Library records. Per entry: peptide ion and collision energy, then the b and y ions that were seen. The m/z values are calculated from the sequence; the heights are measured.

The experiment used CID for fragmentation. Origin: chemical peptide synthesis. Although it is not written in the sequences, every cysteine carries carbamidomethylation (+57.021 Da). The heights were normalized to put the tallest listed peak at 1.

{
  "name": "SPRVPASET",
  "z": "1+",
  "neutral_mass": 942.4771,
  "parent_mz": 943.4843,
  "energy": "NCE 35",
  "productMz": [336.140, 341.193, 407.177, 440.262, 504.230, 537.314, 603.298, 608.352, 695.383, 759.400, 824.426, 856.452],
  "intensity": [0.024, 0.200, 0.004, 0.182, 0.340, 0.016, 0.090, 0.049, 0.088, 0.869, 1.000, 0.091],
  "annotation": ["y3", "b3", "y4", "b4", "y5", "b5", "y6", "b6", "b7", "y7", "b8", "y8"]
}

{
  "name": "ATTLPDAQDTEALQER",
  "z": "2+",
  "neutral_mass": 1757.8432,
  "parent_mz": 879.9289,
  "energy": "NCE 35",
  "productMz": [274.140, 304.162, 387.224, 432.220, 481.233, 484.277, 545.262, 545.304, 599.304, 616.341, 638.294, 670.341, 686.821, 743.363, 745.384, 793.886, 798.399, 844.410, 846.432, 913.426, 961.458, 1014.474, 1089.517, 1143.516, 1160.554, 1214.554, 1275.581, 1327.638, 1372.634, 1455.696, 1485.718, 1584.739, 1586.766],
  "intensity": [0.011, 0.024, 0.064, 0.093, 0.001, 0.004, 0.059, 0.059, 0.012, 0.094, 0.001, 0.022, 0.734, 0.185, 0.056, 0.092, 0.031, 0.012, 0.078, 0.028, 0.129, 0.013, 0.133, 0.035, 0.070, 0.022, 0.042, 0.033, 1.000, 0.024, 0.013, 0.017, 0.003],
  "annotation": ["b3", "y2", "b4", "y3", "y8(2+)", "b5", "y9(2+)", "y4", "b6", "y5", "y11(2+)", "b7", "y12(2+)", "y13(2+)", "y6", "y14(2+)", "b8", "y15(2+)", "y7", "b9", "y8", "b10", "y9", "b11", "y10", "b12", "y11", "b13", "y12", "b14", "y13", "b15", "y14"]
}

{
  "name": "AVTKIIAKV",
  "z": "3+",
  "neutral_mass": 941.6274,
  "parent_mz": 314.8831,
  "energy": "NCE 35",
  "productMz": [118.086, 159.113, 171.113, 246.181, 257.173, 272.160, 272.197, 317.218, 336.244, 349.234, 386.768, 400.255, 413.281, 430.302, 436.302, 513.340, 543.386, 626.424, 671.481, 772.529],
  "intensity": [0.070, 0.007, 0.151, 0.006, 0.162, 0.032, 0.032, 0.001, 0.008, 0.002, 1.000, 0.014, 0.016, 0.052, 0.110, 0.256, 0.021, 0.001, 0.001, 0.001],
  "annotation": ["y1", "y3(2+)", "b2", "y2", "b5(2+)", "b3", "y5(2+)", "y3", "y6(2+)", "b7(2+)", "y7(2+)", "b4", "b8(2+)", "y4", "y8(2+)", "b5", "y5", "b6", "y6", "y7"]
}

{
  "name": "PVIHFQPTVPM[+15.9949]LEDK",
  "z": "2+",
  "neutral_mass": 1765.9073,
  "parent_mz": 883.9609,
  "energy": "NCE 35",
  "productMz": [262.140, 310.213, 391.182, 410.229, 424.215, 447.271, 504.266, 510.287, 523.265, 587.295, 594.340, 632.331, 651.302, 688.873, 722.398, 729.358, 748.355, 753.395, 785.900, 819.451, 835.435, 847.423, 920.499, 948.471, 1019.567, 1045.523, 1116.620, 1173.582, 1263.655, 1320.650, 1376.740, 1457.709, 1505.782, 1620.809, 1669.862],
  "intensity": [0.018, 0.105, 0.189, 0.068, 0.194, 0.152, 0.016, 0.035, 0.049, 0.148, 0.176, 0.129, 0.023, 0.047, 0.471, 0.328, 1.000, 0.375, 0.131, 0.521, 0.198, 0.186, 0.154, 0.023, 0.410, 0.495, 0.077, 0.133, 0.040, 0.207, 0.041, 0.066, 0.048, 0.150, 0.020],
  "annotation": ["y2", "b3", "y3", "b7(2+)", "y7(2+)", "b4", "y4", "b9(2+)", "y9(2+)", "y10(2+)", "b5", "b11(2+)", "y5", "b12(2+)", "b6", "y12(2+)", "y6", "b13(2+)", "y13(2+)", "b7", "y14(2+)", "y7", "b8", "y8", "b9", "y9", "b10", "y10", "b11", "y11", "b12", "y12", "b13", "b14", "y14"]
}

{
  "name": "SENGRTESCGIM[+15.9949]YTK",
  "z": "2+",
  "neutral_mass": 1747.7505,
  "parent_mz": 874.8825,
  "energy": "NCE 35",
  "productMz": [331.125, 387.672, 388.146, 411.224, 431.188, 488.217, 511.204, 544.247, 552.739, 558.259, 596.257, 603.263, 645.295, 671.343, 728.365, 751.306, 766.845, 831.367, 861.370, 888.395, 975.427, 1021.400, 1078.422, 1191.506, 1205.518, 1361.619, 1501.605, 1602.652],
  "intensity": [0.081, 0.025, 0.025, 0.138, 0.008, 0.377, 0.082, 0.174, 0.077, 0.050, 0.137, 0.090, 0.089, 0.115, 0.931, 0.059, 0.633, 1.000, 0.331, 0.022, 0.120, 0.060, 0.017, 0.204, 0.016, 0.085, 0.010, 0.045],
  "annotation": ["b3", "b7(2+)", "b4", "y3", "b8(2+)", "y8(2+)", "b9(2+)", "b5", "y9(2+)", "y4", "b11(2+)", "y10(2+)", "b6", "y5", "y6", "b13(2+)", "y13(2+)", "y14(2+)", "b8", "y7", "y8", "b9", "b10", "b11", "y10", "y11", "b13", "b14"]
}

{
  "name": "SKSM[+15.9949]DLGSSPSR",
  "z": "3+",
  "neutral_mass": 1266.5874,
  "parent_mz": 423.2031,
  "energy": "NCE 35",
  "productMz": [152.087, 175.119, 180.106, 216.134, 223.622, 262.151, 267.138, 283.118, 295.648, 303.166, 339.660, 352.190, 359.204, 368.171, 409.704, 411.687, 446.236, 450.202, 455.203, 483.221, 503.729, 526.737, 533.268, 547.245, 565.229, 590.289, 678.313, 703.373, 735.334, 822.366, 909.398, 1006.451],
  "intensity": [0.001, 0.036, 0.019, 0.025, 0.022, 0.015, 0.016, 0.017, 0.013, 0.013, 0.201, 0.026, 0.215, 0.057, 0.013, 1.000, 0.165, 0.013, 0.094, 0.020, 0.010, 0.042, 0.071, 0.025, 0.075, 0.107, 0.035, 0.001, 0.013, 0.007, 0.003, 0.001],
  "annotation": ["b3(2+)", "y1", "y3(2+)", "b2", "y4(2+)", "y2", "y5(2+)", "b5(2+)", "y6(2+)", "b3", "b6(2+)", "y7(2+)", "y3", "b7(2+)", "y8(2+)", "b8(2+)", "y4", "b4", "b9(2+)", "y9(2+)", "b10(2+)", "y10(2+)", "y5", "b11(2+)", "b5", "y6", "b6", "y7", "b7", "b8", "b9", "b10"]
}

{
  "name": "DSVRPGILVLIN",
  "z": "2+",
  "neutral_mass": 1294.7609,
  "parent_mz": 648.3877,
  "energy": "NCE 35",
  "productMz": [246.145, 302.135, 359.229, 363.201, 419.743, 458.236, 458.297, 469.277, 525.819, 547.358, 555.289, 571.381, 582.361, 590.874, 612.310, 684.465, 725.394, 741.487, 838.478, 838.540, 937.547, 994.641, 1050.631, 1093.709, 1163.715],
  "intensity": [0.043, 0.002, 0.061, 0.001, 0.004, 0.075, 0.075, 0.103, 0.622, 0.006, 0.008, 0.055, 1.000, 0.013, 0.006, 0.005, 0.071, 0.003, 0.102, 0.102, 0.232, 0.014, 0.247, 0.001, 0.048],
  "annotation": ["y2", "b3", "y3", "b7(2+)", "b8(2+)", "b4", "y4", "b9(2+)", "b10(2+)", "y10(2+)", "b5", "y5", "b11(2+)", "y11(2+)", "b6", "y6", "b7", "y7", "b8", "y8", "b9", "y9", "b10", "y10", "b11"]
}

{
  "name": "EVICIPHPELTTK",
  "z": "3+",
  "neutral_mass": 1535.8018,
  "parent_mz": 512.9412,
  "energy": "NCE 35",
  "productMz": [147.113, 175.108, 229.118, 248.160, 296.171, 342.202, 344.697, 349.208, 413.227, 425.218, 461.753, 462.292, 473.744, 502.233, 518.295, 598.311, 615.317, 645.332, 654.853, 688.388, 695.855, 704.387, 825.446, 922.499, 946.482, 1035.583],
  "intensity": [0.002, 0.005, 0.016, 0.003, 0.076, 0.004, 0.008, 0.002, 0.132, 0.009, 0.219, 0.151, 0.002, 0.018, 0.249, 1.000, 0.001, 0.005, 0.170, 0.028, 0.006, 0.008, 0.014, 0.003, 0.001, 0.001],
  "annotation": ["y1", "y3(2+)", "b2", "y2", "y5(2+)", "b3", "y6(2+)", "y3", "y7(2+)", "b7(2+)", "y8(2+)", "y4", "b8(2+)", "b4", "y9(2+)", "y10(2+)", "b5", "b11(2+)", "y11(2+)", "y6", "b12(2+)", "y12(2+)", "y7", "y8", "b8", "y9"]
}

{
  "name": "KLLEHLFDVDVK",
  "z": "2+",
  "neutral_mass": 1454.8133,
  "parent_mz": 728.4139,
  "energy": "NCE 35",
  "productMz": [242.186, 246.181, 355.270, 361.208, 441.266, 460.277, 484.313, 486.761, 498.779, 548.313, 551.282, 575.304, 605.827, 607.824, 621.372, 655.361, 664.366, 722.372, 734.456, 835.456, 881.524, 972.515, 996.551, 1095.620, 1101.557, 1210.647, 1214.642, 1309.715, 1327.726],
  "intensity": [0.008, 0.445, 0.024, 0.091, 0.008, 0.475, 0.075, 0.081, 0.023, 0.023, 0.019, 0.119, 0.251, 0.103, 0.129, 0.223, 0.402, 0.108, 0.072, 0.191, 0.110, 0.391, 0.673, 0.141, 0.137, 1.000, 0.170, 0.211, 0.072],
  "annotation": ["b2", "y2", "b3", "y3", "b7(2+)", "y4", "b4", "y8(2+)", "b8(2+)", "b9(2+)", "y9(2+)", "y5", "b10(2+)", "y10(2+)", "b5", "b11(2+)", "y11(2+)", "y6", "b6", "y7", "b7", "y8", "b8", "b9", "y9", "b10", "y10", "b11", "y11"]
}

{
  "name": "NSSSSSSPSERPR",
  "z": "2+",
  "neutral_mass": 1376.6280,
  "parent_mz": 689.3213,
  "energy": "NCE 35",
  "productMz": [202.082, 272.172, 289.114, 371.204, 376.146, 414.720, 428.273, 458.236, 463.178, 501.752, 545.268, 557.315, 588.784, 602.265, 632.300, 637.242, 644.347, 734.295, 741.400, 821.327, 828.432, 915.464, 950.370, 1002.496, 1089.528, 1106.471, 1176.560, 1203.524],
  "intensity": [0.167, 0.808, 0.110, 0.310, 0.009, 0.177, 1.000, 0.145, 0.028, 0.199, 0.377, 0.311, 0.300, 0.207, 0.678, 0.135, 0.078, 0.016, 0.694, 0.012, 0.191, 0.215, 0.255, 0.042, 0.216, 0.702, 0.025, 0.096],
  "annotation": ["b2", "y2", "b3", "y6(2+)", "b4", "y7(2+)", "y3", "y8(2+)", "b5", "y9(2+)", "y10(2+)", "y4", "y11(2+)", "b12(2+)", "y12(2+)", "b7", "y5", "b8", "y6", "b9", "y7", "y8", "b10", "y9", "y10", "b11", "y11", "b12"]
}

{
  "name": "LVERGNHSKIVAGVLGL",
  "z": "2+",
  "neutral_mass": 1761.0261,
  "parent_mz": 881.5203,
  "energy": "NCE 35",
  "productMz": [302.207, 342.202, 401.276, 435.295, 447.233, 458.297, 478.811, 498.303, 511.281, 529.334, 547.340, 555.325, 604.362, 617.357, 628.403, 652.875, 669.368, 681.386, 730.920, 741.487, 775.444, 787.462, 806.427, 815.973, 824.978, 869.582, 893.459, 956.614, 1021.554, 1093.673, 1134.638, 1207.716, 1233.706, 1264.737, 1304.743, 1361.765, 1420.838, 1460.833],
  "intensity": [0.008, 0.004, 0.010, 0.012, 0.017, 0.030, 0.011, 0.048, 0.056, 0.057, 0.033, 0.029, 0.100, 0.075, 0.053, 0.150, 0.127, 0.206, 0.579, 0.096, 0.101, 0.746, 0.624, 1.000, 0.467, 0.220, 0.050, 0.072, 0.190, 0.082, 0.150, 0.021, 0.280, 0.016, 0.076, 0.042, 0.032, 0.023],
  "annotation": ["y3", "b3", "y4", "y9(2+)", "b8(2+)", "y5", "y10(2+)", "b4", "b9(2+)", "y6", "y11(2+)", "b5", "y12(2+)", "b11(2+)", "y7", "b12(2+)", "b6", "b13(2+)", "b14(2+)", "y8", "y15(2+)", "b15(2+)", "b7", "b16(2+)", "y16(2+)", "y9", "b8", "y10", "b9", "y11", "b10", "y12", "b11", "y13", "b12", "b13", "y14", "b14"]
}

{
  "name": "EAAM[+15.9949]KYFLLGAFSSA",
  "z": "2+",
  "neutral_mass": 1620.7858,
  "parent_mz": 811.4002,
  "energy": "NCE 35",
  "productMz": [264.119, 272.124, 411.187, 419.159, 429.197, 482.225, 539.246, 542.281, 547.254, 570.792, 606.310, 652.330, 675.842, 679.844, 710.318, 711.360, 723.360, 746.879, 765.414, 766.876, 857.386, 912.483, 970.470, 1075.546, 1083.554, 1140.576, 1203.641, 1211.613, 1350.676, 1358.681, 1421.713, 1445.713],
  "intensity": [0.038, 0.003, 0.175, 0.038, 0.003, 0.085, 0.479, 0.021, 0.040, 0.038, 0.287, 0.537, 0.124, 0.389, 0.271, 0.257, 0.347, 0.032, 0.438, 0.483, 0.308, 0.171, 0.397, 0.098, 1.000, 0.127, 0.067, 0.455, 0.041, 0.147, 0.007, 0.020],
  "annotation": ["y3", "b3", "y4", "b4", "b7(2+)", "y5", "y6", "b9(2+)", "b5", "b10(2+)", "b11(2+)", "y7", "y12(2+)", "b12(2+)", "b6", "y13(2+)", "b13(2+)", "y14(2+)", "y8", "b14(2+)", "b7", "y9", "b8", "y10", "b9", "b10", "y11", "b11", "y12", "b12", "y13", "b13"]
}

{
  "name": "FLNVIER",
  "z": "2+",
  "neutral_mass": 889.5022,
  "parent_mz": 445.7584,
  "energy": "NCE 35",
  "productMz": [175.119, 261.160, 304.162, 315.682, 372.224, 375.203, 417.246, 474.271, 516.314, 587.355, 630.357, 716.398, 743.441],
  "intensity": [0.022, 0.319, 0.072, 0.019, 0.012, 0.140, 0.297, 0.130, 0.153, 0.037, 1.000, 0.020, 0.038],
  "annotation": ["y1", "b2", "y2", "y5(2+)", "y6(2+)", "b3", "y3", "b4", "y4", "b5", "y5", "b6", "y6"]
}

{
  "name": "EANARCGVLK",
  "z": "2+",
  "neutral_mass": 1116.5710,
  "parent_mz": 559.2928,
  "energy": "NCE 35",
  "productMz": [201.087, 260.197, 315.130, 359.265, 380.164, 386.167, 402.231, 416.287, 429.698, 459.253, 486.240, 494.771, 542.268, 576.317, 702.299, 732.419, 759.320, 803.456, 858.389, 917.499, 971.473, 988.536],
  "intensity": [0.033, 0.200, 0.026, 0.051, 0.015, 0.023, 0.037, 0.126, 0.114, 1.000, 0.084, 0.574, 0.742, 0.106, 0.056, 0.046, 0.073, 0.039, 0.486, 0.172, 0.654, 0.078],
  "annotation": ["b2", "y2", "b3", "y3", "b7(2+)", "b4", "y7(2+)", "y4", "b8(2+)", "y8(2+)", "b9(2+)", "y9(2+)", "b5", "y5", "b6", "y6", "b7", "y7", "b8", "y8", "b9", "y9"]
}